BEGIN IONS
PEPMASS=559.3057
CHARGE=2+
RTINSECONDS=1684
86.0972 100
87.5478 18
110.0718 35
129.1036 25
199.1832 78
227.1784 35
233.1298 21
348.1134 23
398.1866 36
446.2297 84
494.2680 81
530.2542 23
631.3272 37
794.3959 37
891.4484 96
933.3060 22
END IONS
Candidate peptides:
#1 LLPYHPYSK (secure)
Formula: C55H80N12O13; Matched intensity: 86%; Cleavages seen: 4 of 8; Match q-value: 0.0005; Observed mass: 1116.597 Da; Order taken from the database: P6-K9
Interpreted peaks: 494.2680: y4; 631.3272: y5; 794.3959: y6; 891.4484: y7; 446.2297: y7²⁺; 227.1784: b2; 129.1036: y1-H2O; 199.1832: a2; 398.1866: int(PYH); 86.0972: imm. L/I; 110.0718: imm. H

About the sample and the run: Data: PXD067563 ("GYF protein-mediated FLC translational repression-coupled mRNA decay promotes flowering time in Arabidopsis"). The sample comes from Arabidopsis thaliana. Conditions of this sample: material: seedlings; time: 1 week old; genotype: gyf-1 complemented with pGYF1-GYF1-GFP; treatment: GFP-Trap pull-down; extract: GFP-Trap immunoprecipitate, on-bead digest. Proteins were digested with trypsin. Mass spectrometer Orbitrap Eclipse, fragmentation HCD.